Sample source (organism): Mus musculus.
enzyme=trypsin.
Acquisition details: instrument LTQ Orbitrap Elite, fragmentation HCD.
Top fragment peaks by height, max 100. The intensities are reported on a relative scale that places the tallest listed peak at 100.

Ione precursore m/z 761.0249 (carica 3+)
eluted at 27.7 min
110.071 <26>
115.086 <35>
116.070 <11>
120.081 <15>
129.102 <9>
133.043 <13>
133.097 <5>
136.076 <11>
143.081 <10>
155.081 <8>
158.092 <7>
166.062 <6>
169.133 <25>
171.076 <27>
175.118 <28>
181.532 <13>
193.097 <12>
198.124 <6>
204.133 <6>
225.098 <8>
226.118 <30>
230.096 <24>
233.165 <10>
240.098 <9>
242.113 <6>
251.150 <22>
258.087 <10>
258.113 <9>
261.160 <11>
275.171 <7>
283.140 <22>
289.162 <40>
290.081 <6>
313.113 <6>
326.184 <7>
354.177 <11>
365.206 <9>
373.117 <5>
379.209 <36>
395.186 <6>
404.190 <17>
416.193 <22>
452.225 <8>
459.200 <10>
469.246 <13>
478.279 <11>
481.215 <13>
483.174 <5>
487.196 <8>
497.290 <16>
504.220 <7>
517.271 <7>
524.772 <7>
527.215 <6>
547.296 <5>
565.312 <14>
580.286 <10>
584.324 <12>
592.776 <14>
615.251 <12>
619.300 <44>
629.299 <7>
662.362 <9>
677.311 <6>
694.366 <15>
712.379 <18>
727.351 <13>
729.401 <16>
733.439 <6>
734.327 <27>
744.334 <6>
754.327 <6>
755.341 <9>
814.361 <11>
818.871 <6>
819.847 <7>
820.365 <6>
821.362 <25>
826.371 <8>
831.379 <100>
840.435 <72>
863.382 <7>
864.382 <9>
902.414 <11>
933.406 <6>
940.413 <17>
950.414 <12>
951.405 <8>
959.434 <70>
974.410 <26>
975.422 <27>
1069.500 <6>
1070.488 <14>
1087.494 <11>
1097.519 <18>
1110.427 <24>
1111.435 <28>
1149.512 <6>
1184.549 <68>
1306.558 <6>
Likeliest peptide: FLVHSQQPC[+57.0215]PQGAPDC[+57.0215]QGVR, probability 99%
Modifications: carbamidomethylation on C9 and carbamidomethylation on C16 | Elemental formula: C96H149N31O30S2 | Calculated monoisotopic mass: 2280.0528 Da | Error: +0.0 ppm | From protein: Multimerin-2 (Mmrn2, A6H6E2) | Location: 77-96 | Taxon: Mus musculus | Precursor neutral mass: 2280.053 Da | Order not fixed by the main ion series: F1-L2, V3-H4, C16-V19
Peak assignments: y7 831.379; b7 840.435; y9 959.434; y11 1184.549; y5 619.300; internal QP 226.118; y1 175.118; y6 734.327; imm. H 110.071; internal PQG 283.140; y7 2+ 416.193; b6 712.379; b9 1097.519; b4 497.290; imm. F 120.081; b6-H2O 694.366; y11 2+ 592.776; imm. C(cam) 133.043; internal HSQQ 481.215; b8 2+ 469.246; b5 584.324; internal QQP 354.177; y8 902.414; b2 261.160; y7-NH3 814.361; y10 1087.494; a2 233.165; parent-NH3 3+ 755.341; internal HS 225.098; internal VHSQ 452.225; y1-NH3 158.092; internal QP-CO 198.124; internal PDC[+57.0215] 373.117